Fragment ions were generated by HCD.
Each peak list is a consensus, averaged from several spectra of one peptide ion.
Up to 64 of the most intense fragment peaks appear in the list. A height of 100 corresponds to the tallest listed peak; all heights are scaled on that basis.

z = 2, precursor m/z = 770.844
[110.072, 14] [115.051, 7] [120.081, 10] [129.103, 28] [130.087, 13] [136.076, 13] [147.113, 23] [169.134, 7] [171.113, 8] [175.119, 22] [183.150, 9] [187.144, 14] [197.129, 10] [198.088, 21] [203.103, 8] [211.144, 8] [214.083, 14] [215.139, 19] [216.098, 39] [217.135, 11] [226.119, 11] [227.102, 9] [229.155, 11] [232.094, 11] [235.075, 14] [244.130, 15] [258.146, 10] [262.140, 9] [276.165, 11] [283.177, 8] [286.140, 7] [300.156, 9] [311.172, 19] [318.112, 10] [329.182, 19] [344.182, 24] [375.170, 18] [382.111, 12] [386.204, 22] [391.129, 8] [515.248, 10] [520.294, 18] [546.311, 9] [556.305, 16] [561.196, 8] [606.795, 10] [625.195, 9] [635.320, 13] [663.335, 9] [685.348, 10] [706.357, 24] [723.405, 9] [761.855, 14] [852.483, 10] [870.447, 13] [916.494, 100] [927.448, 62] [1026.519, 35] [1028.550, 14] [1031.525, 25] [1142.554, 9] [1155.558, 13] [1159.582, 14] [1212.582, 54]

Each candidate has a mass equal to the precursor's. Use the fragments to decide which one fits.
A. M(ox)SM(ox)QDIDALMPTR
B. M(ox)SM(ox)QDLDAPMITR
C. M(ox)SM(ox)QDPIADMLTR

Result: C, M(ox)SM(ox)QDPIADMLTR. Matched b and y ions by option: 8 for A, 9 for B and 11 for C.

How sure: 0.99
What each peak is:
- 175.119: y1
- 235.075: b2
- 276.165: y2
- 300.156: IAD internal
- 318.112: b3-CH4SO
- 382.111: b3
- 391.129: M(ox)QD internal
- 520.294: y4
- 561.196: b5-CH4SO
- 625.195: b5
- 635.320: y5
- 706.357: y6
- 916.494: y8
- 1031.525: y9
- 1142.554: y10-NH3
- 1159.582: y10